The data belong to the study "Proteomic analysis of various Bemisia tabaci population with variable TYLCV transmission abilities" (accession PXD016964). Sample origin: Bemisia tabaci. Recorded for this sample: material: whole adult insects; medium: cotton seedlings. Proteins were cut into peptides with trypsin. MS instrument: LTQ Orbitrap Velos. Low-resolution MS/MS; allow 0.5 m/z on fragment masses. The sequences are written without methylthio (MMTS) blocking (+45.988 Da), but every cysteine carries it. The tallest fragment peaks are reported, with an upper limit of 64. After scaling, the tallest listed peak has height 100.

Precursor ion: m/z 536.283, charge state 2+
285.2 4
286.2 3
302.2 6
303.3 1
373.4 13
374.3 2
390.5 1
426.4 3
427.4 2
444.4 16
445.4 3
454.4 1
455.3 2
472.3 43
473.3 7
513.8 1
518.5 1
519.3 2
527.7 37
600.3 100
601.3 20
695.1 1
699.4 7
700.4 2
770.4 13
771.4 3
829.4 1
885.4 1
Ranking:
1. WDAVPLSQR, almost certain
Modifications: none | Bond coverage: 3 of 8
Fragment matches: [(600.3, "y5"), (699.4, "y6 +V"), (770.4, "y7 +A"), (302.2, "b2 +WD"), (373.4, "b3 +A"), (472.3, "b4 +V"), (444.4, "a4"), (527.7, "parent-H2O^2"), (374.3, "b3 isotope"), (473.3, "b4 isotope"), (601.3, "y5 isotope"), (700.4, "y6 isotope"), (771.4, "y7 isotope")]